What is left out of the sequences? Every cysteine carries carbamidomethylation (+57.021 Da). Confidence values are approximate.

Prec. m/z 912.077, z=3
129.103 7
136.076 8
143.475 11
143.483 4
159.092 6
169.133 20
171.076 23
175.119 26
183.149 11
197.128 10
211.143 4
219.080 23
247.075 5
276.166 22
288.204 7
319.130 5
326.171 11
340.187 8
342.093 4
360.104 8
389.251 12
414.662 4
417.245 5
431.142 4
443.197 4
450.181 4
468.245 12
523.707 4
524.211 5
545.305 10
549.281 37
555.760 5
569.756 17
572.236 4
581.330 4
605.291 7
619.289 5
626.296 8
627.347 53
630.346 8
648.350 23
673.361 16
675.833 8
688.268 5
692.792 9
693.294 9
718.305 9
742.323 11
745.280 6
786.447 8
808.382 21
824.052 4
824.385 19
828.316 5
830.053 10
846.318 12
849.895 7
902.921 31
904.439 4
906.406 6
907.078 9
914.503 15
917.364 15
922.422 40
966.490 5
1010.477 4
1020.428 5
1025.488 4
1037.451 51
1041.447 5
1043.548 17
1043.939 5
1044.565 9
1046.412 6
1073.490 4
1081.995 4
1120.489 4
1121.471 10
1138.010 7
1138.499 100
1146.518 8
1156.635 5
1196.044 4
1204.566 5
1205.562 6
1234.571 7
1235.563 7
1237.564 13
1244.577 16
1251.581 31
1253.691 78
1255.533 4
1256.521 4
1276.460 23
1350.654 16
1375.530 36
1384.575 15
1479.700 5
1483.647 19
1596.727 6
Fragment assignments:
mz,ion
1138.499,y9+
1037.451,y8+
922.422,y7+
549.281,y4+
1251.581,y10+
175.119,y1+
219.080,a2+
648.350,y5+
276.166,y2+
808.382,y6+
169.133,int(PV-CO)
1483.647,b12+
569.756,y9++
1244.577,y20++
1350.654,y11+
1384.575,b11+
389.251,y3+
326.171,int(PVE)
742.323,b12++
1121.471,y9-NH3+
830.053,y20+++
197.128,int(PV)
693.294,b11++ isotope
718.305,int(PVENYD)
692.792,b11++
1146.518,y18++
136.076,imm(Y)
675.833,y11++
626.296,y10++
630.346,y5-H2O+
1235.563,y20-H2O++
1138.010,y18-NH3++
906.406,precursor-NH3+++
1596.727,b13+
1479.700,y12+
1043.939,b17++
1020.428,y8-NH3+
247.075,b2+
1255.533,b10+
1120.489,y9-H2O+
1073.490,y17-NH3++
1081.995,y17++
1196.044,y19++
443.197,b4+
572.236,b5+
What it could be:
1. DMPVENYDKYEVLTDNCVCITR (prob. 0.99)
Modified residues: only the fixed ones
Calculated monoisotopic mass: 2733.2084 Da
Matched intensity: 53%
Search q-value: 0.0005
Source protein: Chromosome condensation protein dpy-27 (dpy-27, P48996)
Taxon: Caenorhabditis elegans
Measured neutral mass: 2733.209 Da
Order not shown by the fragments: D1-M2, N6-Y10

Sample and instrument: Sampled organism(s): Caenorhabditis elegans. Experimental condition: treatment: BS3 cross-linking; dose: 0.5 mM BS3; extract: in-gel trypsin digest of cross-linked bands. Digestion protease: trypsin. Measured on Orbitrap Ascend.